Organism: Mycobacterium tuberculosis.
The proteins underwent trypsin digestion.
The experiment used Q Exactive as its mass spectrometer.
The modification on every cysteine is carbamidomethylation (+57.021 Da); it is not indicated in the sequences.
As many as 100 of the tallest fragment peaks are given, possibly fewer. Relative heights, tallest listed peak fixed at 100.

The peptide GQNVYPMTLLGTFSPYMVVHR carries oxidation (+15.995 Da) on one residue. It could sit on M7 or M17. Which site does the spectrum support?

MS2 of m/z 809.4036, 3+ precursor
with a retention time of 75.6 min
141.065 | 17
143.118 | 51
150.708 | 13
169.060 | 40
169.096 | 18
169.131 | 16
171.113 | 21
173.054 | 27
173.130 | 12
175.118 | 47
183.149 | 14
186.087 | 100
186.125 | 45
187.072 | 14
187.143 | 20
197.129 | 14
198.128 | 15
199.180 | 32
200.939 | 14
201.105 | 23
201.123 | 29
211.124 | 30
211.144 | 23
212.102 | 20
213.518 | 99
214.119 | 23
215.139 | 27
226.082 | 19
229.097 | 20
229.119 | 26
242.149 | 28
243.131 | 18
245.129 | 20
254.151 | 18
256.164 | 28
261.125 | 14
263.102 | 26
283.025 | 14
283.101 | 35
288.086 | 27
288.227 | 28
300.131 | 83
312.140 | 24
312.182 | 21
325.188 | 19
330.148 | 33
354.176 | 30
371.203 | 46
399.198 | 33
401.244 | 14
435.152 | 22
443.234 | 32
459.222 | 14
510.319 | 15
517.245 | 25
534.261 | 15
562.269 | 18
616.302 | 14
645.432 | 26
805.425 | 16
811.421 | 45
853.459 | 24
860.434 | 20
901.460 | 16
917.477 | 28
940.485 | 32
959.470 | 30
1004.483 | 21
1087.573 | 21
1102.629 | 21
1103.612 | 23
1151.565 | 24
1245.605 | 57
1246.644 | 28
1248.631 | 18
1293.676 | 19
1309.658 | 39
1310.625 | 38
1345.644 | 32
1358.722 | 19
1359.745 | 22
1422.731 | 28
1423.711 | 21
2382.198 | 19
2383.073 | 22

For y7+ at 917.477, y11+ at 1309.658 and b13+ at 1422.731, M17 gives a match and placement on M7 gives none. The site is M17, that is, GQNVYPMTLLGTFSPYM(+15.99)VVHR.

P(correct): 0.99
Identified fragments: b2+ = 186.087, b3+ = 300.131, y1+ = 175.118, a4+ = 371.203, b2-NH3+ = 169.060, y11+ = 1309.658, b3-NH3+ = 283.101, internal-PMT = 330.148, b4+ = 399.198, internal-PMTL = 443.234, y7+ = 917.477, b13+ = 1422.731, y9+ = 1151.565, internal-PMT-H2O = 312.140, y9-CH4SO+ = 1087.573, y2+ = 312.182, b9+ = 1004.483, y12-CH4SO+ = 1358.722, b5+ = 562.269, y4+ = 510.319